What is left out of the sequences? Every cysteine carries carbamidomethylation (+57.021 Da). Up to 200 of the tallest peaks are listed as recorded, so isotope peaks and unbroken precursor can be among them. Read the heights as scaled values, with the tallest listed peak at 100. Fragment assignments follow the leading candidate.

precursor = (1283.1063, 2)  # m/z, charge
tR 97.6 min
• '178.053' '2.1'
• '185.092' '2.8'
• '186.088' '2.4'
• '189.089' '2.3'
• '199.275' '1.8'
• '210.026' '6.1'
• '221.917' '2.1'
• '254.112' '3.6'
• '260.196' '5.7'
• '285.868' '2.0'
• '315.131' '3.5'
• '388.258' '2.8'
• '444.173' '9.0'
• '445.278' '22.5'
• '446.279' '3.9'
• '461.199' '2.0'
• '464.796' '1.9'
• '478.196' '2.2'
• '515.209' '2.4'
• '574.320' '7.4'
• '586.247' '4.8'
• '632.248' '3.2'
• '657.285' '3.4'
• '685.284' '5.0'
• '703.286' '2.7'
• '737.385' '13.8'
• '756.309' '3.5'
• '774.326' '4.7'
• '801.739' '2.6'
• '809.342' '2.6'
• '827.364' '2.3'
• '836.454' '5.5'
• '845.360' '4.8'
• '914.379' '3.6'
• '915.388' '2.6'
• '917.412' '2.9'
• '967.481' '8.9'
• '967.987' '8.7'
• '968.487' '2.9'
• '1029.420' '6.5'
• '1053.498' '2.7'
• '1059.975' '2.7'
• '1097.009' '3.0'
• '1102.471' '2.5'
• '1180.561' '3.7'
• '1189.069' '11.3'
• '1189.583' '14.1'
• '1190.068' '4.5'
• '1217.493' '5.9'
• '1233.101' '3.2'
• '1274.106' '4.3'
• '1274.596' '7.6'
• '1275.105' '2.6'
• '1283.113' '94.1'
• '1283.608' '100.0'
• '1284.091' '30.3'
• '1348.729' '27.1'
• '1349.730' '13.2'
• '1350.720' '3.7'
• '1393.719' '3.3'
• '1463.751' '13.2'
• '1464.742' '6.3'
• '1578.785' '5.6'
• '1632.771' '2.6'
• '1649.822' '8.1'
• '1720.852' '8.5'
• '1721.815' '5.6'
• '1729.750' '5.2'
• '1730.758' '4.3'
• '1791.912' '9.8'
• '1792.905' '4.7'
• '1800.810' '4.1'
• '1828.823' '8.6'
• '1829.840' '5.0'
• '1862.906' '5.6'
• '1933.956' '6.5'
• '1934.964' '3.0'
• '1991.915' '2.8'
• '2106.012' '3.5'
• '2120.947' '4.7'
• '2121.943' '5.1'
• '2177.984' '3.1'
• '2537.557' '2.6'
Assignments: internal SP (185.09), internal GQ (186.09), b2 (189.09), y2 (260.20), internal EGQ (315.13), y3 (388.26), internal PSSGD (444.17), y4 (445.28), y4 iso1 (446.28), internal YEGQ (478.20), internal PSSGDA (515.21), y5 (574.32), b7 (632.25), b8-H2O (685.28), b8 (703.29), y6 (737.39), b9-H2O (756.31), b9 (774.33), b10-H2O (827.36), y7 (836.45), b10 (845.36), y19^2+ (967.48), y19^2+ iso1 (967.99), y19^2+ iso2 (968.49), y21^2+ (1053.50), y22^2+ (1097.01), b13 (1102.47), y24-NH3^2+ (1180.56), y24^2+ (1189.07), b14 (1217.49), precursor-H2O^2+ (1274.11), precursor-NH3^2+ (1274.60), precursor-NH3^2+ iso1 (1275.11), precursor^2+ (1283.11), precursor^2+ iso1 (1283.61), y12 (1348.73), y12 iso1 (1349.73), y13 (1463.75), y13 iso1 (1464.74), y14 (1578.79), y15-NH3 (1632.77), y15 (1649.82), y16 (1720.85), b19 (1729.75), b19 iso1 (1730.76), y17 (1791.91), y17 iso1 (1792.91), b20 (1828.82), b20 iso1 (1829.84), y18 (1862.91), y19 (1933.96), y19 iso1 (1934.96), b21 (1991.92), y21 (2106.01), b22 (2120.95), b22 iso1 (2121.94), b23 (2177.98)
Match: TSPSSGDAAAAADDGAREVVYEGQLK [99%]
Modified residues: none
Molecular formula: C106H169N31O43
Calculated monoisotopic mass: 2564.1991 Da
Error: -0.4 ppm
Intensity explained: 81%
Precursor neutral mass: 2564.198 Da
Residues whose order the peaks leave open: T1-S2, P3-S4, G6-D7, G15-V19, L25-K26

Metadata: Species listed for the study: Leishmania tarentolae and Trypanosoma cruzi cruzi. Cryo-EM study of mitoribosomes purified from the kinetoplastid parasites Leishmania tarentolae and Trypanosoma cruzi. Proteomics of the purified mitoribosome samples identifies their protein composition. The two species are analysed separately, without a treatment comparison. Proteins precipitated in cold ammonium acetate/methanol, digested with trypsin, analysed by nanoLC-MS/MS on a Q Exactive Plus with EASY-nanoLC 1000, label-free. Digestion of the proteins employed trypsin. Fragmentation was carried out by HCD.